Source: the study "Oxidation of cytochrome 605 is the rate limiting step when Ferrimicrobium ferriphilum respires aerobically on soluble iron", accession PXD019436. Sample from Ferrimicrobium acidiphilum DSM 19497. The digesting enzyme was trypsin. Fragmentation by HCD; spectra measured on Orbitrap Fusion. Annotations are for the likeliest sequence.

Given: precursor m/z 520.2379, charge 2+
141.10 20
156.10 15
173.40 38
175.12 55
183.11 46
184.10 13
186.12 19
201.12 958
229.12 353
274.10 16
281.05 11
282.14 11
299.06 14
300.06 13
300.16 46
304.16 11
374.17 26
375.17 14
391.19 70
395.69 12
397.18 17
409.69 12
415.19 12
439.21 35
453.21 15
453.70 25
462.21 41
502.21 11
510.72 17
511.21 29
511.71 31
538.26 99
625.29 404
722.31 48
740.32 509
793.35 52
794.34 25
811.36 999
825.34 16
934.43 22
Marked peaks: 175.12 [y1 +R]; 391.19 [y3 +SE]; 538.26 [y4 +F]; 625.29 [y5 +S]; 740.32 [y6 +D]; 811.36 [y7 +A]; 229.12 [b2 +DL]; 300.16 [b3 +A]; 415.19 [b4 +D]; 502.21 [b5 +S]; 374.17 [y3-NH3]; 722.31 [y6-H2O]; 793.35 [y7-H2O]; 282.14 [b3-H2O]; 397.18 [b4-H2O]; 201.12 [a2]; 274.10 [int(ADS)]
Peptide candidates:
1) DLADSFSER - confident
Mods: none
Chemical formula: C43H66N12O18
Share of listed intensity explained: 88%
Backbone bonds with an ion: 6 of 8
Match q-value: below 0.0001